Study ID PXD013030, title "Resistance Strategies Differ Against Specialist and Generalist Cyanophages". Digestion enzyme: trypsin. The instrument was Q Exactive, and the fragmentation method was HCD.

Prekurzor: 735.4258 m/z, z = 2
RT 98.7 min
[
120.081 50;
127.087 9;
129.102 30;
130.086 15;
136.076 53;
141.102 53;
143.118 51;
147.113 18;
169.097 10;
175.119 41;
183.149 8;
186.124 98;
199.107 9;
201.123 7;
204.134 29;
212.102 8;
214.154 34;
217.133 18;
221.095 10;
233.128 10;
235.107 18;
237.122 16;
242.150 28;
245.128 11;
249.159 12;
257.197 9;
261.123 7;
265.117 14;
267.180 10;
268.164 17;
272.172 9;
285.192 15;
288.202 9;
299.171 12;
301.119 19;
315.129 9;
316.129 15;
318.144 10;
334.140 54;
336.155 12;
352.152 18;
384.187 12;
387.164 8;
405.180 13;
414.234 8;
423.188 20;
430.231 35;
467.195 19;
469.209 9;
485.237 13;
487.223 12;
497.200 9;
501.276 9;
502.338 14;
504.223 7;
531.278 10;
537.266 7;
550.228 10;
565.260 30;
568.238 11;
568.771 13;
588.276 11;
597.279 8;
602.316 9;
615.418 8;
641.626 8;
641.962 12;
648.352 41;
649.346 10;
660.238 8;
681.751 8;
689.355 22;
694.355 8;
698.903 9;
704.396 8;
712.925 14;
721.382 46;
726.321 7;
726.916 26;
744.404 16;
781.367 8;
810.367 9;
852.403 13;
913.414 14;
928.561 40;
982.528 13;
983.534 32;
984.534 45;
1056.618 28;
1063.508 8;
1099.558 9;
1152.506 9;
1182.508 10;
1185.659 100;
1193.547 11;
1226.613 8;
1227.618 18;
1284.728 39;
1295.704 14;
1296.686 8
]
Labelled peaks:
m/z 175.12: y1 +R
m/z 288.20: y2 +L
m/z 502.34: y4 +TL
m/z 615.42: y5 +I
m/z 928.56: y8 +GQQ
m/z 1056.62: y9 +Q
m/z 1185.66: y10 +E
m/z 1284.73: y11 +V
m/z 285.19: b2 +K[Carbamidomethyl]V
m/z 414.23: b3 +E
m/z 267.18: b2-H2O
m/z 268.16: b2-NH3
m/z 257.20: a2
m/z 726.92: precursor-NH3²⁺
Candidates:
1. K[Carbamidomethyl]VEQGQQITLLR, moderate
2. [Carbamidomethyl]-KVEQGQQITLLR, very weak